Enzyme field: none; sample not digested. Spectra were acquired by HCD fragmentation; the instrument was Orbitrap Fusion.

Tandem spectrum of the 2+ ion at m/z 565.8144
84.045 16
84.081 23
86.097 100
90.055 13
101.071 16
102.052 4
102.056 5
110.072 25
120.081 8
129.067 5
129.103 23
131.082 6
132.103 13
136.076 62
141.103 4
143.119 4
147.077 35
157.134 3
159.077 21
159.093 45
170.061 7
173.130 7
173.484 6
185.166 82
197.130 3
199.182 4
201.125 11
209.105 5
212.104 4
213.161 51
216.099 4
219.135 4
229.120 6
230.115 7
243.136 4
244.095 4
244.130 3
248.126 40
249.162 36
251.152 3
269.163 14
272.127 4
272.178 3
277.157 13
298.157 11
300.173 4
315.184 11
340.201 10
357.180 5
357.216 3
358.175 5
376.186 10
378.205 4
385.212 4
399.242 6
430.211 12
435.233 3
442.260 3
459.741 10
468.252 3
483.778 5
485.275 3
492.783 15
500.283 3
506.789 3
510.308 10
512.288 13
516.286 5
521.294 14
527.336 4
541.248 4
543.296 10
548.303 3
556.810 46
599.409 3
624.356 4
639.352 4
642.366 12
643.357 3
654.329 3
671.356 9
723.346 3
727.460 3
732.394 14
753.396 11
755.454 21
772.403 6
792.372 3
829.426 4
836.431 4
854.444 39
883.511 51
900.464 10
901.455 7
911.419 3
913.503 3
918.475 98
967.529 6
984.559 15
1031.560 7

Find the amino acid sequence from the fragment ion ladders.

Since the precursor at m/z 565.8144 has charge 2+, its neutral mass is 1129.614 Da.

y-ion ladder, read starting at the C-terminus, from H2O plus a proton (19.018):
y1 90.055: +71.037 = A
y2 147.077: +57.022 = G
y3 248.126: +101.049 = T
y4 376.186: +128.060 = Q
y 732.394: +356.208 = a gap (residues unknown)
y 918.475: +186.081 = W
y 1031.560: +113.085 = L/I
Mass difference, last y ion to MH+: 99.06 = V

Beginning at a proton (1.007), read the b ions from the N-terminus:
b2 213.161: +212.154 = maybe L/I + V; order not shown
b3 399.242: +186.081 = W
b4 527.336: +128.094 = K
b5 642.366: +115.030 = D
b6 755.454: +113.088 = L/I
b7 883.511: +128.057 = Q
b8 984.559: +101.048 = T
Interval from the last b ion to the full peptide (MH+ less H2O): 128.05 = maybe Q, or A + G; order not shown

Matched to VLWKDIQTGA, 1129.613 Da calc. Caveat: nothing in these steps tells L from I.

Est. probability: 0.99
Identified fragments:
90.06: y1
147.08: y2
248.13: y3
376.19: y4
732.39: y7
918.48: y8
459.74: y8 2+
1031.56: y9
516.29: y9 2+
213.16: b2
399.24: b3
527.34: b4
642.37: b5
755.45: b6
883.51: b7
442.26: b7 2+
984.56: b8
492.78: b8 2+
521.29: b9 2+
129.07: y2-H2O
230.12: y3-H2O
358.18: y4-H2O
900.46: y8-H2O
901.46: y8-NH3
510.31: b4-NH3
624.36: b5-H2O
967.53: b8-NH3
483.78: b8-H2O 2+
512.29: b9-H2O 2+
185.17: a2
727.46: a6
556.81: prec-H2O 2+
131.08: internal TG-CO
159.08: internal TG
201.13: internal DI-CO
229.12: internal DI
244.13: internal KD
272.18: internal LW-CO
300.17: internal LW
315.18: internal WK
357.18: internal DIQ
357.22: internal KDI
430.21: internal WKD
485.28: internal KDIQ
543.30: internal LWKD
84.05: imm. Q-NH3
84.08: imm. K-NH3
86.10: imm. L/I
101.07: imm. Q
159.09: imm. W
Probably co-isolated: YLTNEGIAHL (2+, m/z 565.80): y1 132.10, y2 269.16, b2 277.16, y3 340.20, b3 378.21, y6 639.35, y7 753.40, y8 854.44